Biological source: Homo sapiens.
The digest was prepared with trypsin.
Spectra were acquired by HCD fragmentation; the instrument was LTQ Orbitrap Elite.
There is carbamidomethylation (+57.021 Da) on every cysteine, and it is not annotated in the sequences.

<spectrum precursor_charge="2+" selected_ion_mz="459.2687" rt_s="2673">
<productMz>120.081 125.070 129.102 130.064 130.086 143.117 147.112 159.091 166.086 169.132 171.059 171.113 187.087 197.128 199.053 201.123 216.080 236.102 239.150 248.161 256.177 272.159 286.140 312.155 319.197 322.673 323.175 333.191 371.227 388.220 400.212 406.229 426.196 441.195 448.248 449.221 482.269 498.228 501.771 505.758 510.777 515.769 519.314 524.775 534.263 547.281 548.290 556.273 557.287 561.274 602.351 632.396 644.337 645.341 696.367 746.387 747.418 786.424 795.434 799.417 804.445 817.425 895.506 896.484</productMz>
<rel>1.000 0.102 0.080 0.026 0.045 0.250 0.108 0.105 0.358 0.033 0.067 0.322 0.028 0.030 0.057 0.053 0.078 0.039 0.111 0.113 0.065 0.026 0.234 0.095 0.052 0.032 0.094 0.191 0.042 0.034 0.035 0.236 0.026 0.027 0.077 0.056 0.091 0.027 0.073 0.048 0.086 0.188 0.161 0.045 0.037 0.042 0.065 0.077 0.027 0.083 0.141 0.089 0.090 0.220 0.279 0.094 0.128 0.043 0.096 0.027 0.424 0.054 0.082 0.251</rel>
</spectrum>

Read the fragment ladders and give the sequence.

Precursor: m/z 459.2687; charge: 2+; neutral mass: 916.523 Da.

y ladder (C-terminus first), start = water + proton (19.018):
y1 147.112: +128.094 = K
y2 248.161: +101.049 = T
y3 319.197: +71.036 = A
y4 406.229: +87.032 = S
y5 519.314: +113.085 = L/I
y6 632.396: +113.082 = L/I
y7 747.418: +115.022 = D
y8 804.445: +57.027 = G
What is left from the last y ion to MH+: 113.09 = L/I

b ladder as read from the N-terminus, with a proton (1.007) as the base:
b2 171.113: +170.106 = a gap (could be A + V, or G + L/I, in either order)
b3 286.140: +115.027 = D

Result: LGDLISATK, 916.523 Da (calculated). Caveat: nothing in these steps tells L from I.

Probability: 0.99
Peak annotations:
mz,ion
129.102,y1-H2O
130.086,y1-NH3
143.117,a2
147.112,y1
171.113,b2
248.161,y2
272.159,internal ISA
286.140,b3
319.197,y3
388.220,y4-H2O
406.229,y4
519.314,y5
632.396,y6
747.418,y7
804.445,y8